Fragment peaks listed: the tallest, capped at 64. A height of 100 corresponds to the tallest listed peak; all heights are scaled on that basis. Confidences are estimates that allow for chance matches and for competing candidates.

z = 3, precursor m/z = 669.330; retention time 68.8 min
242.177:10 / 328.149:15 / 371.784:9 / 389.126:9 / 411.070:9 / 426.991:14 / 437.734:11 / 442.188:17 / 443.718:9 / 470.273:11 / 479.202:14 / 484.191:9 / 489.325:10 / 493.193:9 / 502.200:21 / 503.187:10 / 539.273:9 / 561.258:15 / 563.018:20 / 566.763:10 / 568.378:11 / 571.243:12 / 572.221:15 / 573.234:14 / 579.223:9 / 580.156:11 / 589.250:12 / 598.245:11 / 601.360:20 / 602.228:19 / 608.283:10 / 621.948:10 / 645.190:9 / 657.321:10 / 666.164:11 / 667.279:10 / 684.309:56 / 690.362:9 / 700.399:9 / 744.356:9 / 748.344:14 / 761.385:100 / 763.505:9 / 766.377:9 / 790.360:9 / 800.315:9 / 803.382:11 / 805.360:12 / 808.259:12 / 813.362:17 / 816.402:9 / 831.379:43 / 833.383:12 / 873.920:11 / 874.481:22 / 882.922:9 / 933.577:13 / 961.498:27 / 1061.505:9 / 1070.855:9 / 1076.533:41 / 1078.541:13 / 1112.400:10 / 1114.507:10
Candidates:
  LEPTENFVDSIC(+57.02)NNILK, probability 90%
Mods: carbamidomethylation on C12; Molecular formula: C87H140N22O30S; Theoretical neutral mass: 2004.9826 Da; Explained intensity: 46%; Neutral mass: 2004.968 Da; Order not fixed by the main ion series: L1-N6, N13-K17
Annotation:
761.385	y6
684.309	b6
831.379	b7
1076.533	y9
961.498	y8
874.481	y7
502.200	internal-IC(+57.02)NN
601.360	y5
442.188	internal-PTEN
813.362	b7-H2O
328.149	internal-EPT
873.920	y15-NH3++
437.734	y7++
803.382	a7
1114.507	b10-H2O
667.279	b6-NH3
744.356	y6-NH3

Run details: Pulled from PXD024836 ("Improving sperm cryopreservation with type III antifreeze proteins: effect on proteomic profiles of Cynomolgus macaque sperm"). Experimental condition: organism: Macaca fascicularis; material: sperm. Enzyme: trypsin. The instrument in this experiment was timsTOF Pro.